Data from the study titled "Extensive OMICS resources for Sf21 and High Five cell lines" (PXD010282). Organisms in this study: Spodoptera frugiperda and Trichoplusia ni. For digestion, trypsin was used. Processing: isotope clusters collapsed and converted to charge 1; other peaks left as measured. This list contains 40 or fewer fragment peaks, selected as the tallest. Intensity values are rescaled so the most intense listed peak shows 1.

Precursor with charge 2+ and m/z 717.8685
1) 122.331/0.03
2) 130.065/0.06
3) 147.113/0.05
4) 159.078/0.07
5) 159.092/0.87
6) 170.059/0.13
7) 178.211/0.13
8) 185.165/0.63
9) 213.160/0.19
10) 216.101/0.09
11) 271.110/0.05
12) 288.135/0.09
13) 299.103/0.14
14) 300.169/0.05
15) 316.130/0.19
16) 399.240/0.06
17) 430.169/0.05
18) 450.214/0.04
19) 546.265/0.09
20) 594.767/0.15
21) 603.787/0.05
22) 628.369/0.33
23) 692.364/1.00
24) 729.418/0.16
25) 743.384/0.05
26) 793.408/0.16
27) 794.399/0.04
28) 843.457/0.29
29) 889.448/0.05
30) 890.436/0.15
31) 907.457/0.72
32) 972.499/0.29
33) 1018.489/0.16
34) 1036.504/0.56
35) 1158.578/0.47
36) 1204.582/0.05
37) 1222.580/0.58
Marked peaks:
147.113	y1
159.092	immonium W
185.165	a2
213.160	b2
288.135	internal WE-CO
300.169	internal IW
316.130	internal WE
399.240	b3
628.369	y6-CH4SO
692.364	y6
729.418	y7-CH4SO
743.384	b6
793.408	y7
843.457	y8-CH4SO
889.448	y8-H2O
890.436	y8-NH3
907.457	y8
972.499	y9-CH4SO
1018.489	y9-H2O
1036.504	y9
1158.578	y10-CH4SO
1204.582	y10-H2O
1222.580	y10
Assignment: VIWENTPSTM[+15.9949]IK (confidence 99%)
Modifications: oxidation on M10; Mass error: -0.0 ppm; Explained intensity: 87%; Bonds covered: 6 of 11; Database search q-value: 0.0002; Protein: Acyl-coenzyme A oxidase (LOC113496636, A0A7E5VTP0); Protein positions: 478-489; Neutral mass: 1433.722 Da